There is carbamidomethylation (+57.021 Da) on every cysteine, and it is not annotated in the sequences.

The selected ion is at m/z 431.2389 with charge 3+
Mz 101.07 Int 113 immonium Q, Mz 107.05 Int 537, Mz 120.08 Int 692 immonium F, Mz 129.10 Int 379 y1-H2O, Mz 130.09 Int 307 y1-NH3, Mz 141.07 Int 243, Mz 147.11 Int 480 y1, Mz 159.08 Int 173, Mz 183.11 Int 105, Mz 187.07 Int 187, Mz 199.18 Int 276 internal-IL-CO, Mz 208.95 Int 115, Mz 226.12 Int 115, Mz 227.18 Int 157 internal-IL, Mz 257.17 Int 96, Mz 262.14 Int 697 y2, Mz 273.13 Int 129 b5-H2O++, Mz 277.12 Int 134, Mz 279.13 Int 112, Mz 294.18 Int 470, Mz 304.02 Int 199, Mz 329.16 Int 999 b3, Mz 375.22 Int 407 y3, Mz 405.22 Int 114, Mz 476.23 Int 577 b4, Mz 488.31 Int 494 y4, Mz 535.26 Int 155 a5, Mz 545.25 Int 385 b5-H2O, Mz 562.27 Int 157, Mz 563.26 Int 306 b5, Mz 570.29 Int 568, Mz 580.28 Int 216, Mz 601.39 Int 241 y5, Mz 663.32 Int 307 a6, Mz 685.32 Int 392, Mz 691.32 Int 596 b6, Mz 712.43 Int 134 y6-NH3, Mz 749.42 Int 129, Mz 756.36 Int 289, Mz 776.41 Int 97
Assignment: RGDFSQILLDK
Confidence: firm
Mass error: +1.3 ppm
Backbone bonds with an ion: 8 of 10
Neutral mass: 1290.695 Da
Order taken from the database: R1-D3

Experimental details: The analysed material came from Helicobacter cinaedi CCUG 18818 = ATCC BAA-847. Experimental condition: strain: ATCC BAA-847. The proteins underwent trypsin digestion. Run on Q Exactive HF.